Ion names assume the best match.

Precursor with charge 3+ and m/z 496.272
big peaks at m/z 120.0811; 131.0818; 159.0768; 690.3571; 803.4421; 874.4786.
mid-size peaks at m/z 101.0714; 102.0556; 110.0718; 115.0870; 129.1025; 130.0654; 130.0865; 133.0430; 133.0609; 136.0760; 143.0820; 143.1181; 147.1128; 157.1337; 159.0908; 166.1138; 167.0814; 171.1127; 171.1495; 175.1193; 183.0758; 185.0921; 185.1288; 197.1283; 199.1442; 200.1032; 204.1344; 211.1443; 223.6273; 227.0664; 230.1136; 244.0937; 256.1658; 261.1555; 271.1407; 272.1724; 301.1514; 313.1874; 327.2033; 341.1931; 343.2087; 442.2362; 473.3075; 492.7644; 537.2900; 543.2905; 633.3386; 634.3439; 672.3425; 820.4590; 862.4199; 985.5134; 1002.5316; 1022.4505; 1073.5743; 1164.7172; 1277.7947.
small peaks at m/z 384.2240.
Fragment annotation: y1 at 147.11, y2 at 204.13, y3 at 341.19, y4 at 442.24, y5 at 543.29, y6 at 690.36, y7 at 803.44, y8 at 874.48, y9 at 1002.53, y10 at 1073.57, y10^2+ at 537.29, b2 at 159.08, b3 at 230.11, b4 at 301.15, y1-H2O at 129.10, y1-NH3 at 130.09, y6-H2O at 672.34, y9-NH3 at 985.51, y9-H2O^2+ at 492.76, b13-H2O^2+ at 633.34, a2 at 131.08, internal-AA-CO at 115.09, internal-AA at 143.08, internal-AI-CO at 157.13, internal-AI at 185.13, internal-AQ at 200.10, internal-AAI at 256.17, internal-AQA at 271.14, internal-IAQ at 313.19, internal-AAAI at 327.20, internal-AIAQ at 384.22, Imm-Q at 101.07, Imm-H at 110.07, Imm-F at 120.08
Proposed peptides:
1. SAAAIAQALFTTHGK (confidence 99%)
Protein's organism: Trypanosoma brucei | Measured neutral mass: 1485.794 Da | Order taken from the database: S1-A2

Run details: This one is from Trypanosoma brucei. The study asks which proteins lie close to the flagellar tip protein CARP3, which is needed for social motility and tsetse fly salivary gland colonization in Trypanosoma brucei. Conditions of this sample: material: cells; time: bloodstream form. Proteins were cut into peptides with trypsin. Which instrument? Q Exactive. Fragment peaks have been charge-reduced to 1+ wherever their charge could be determined.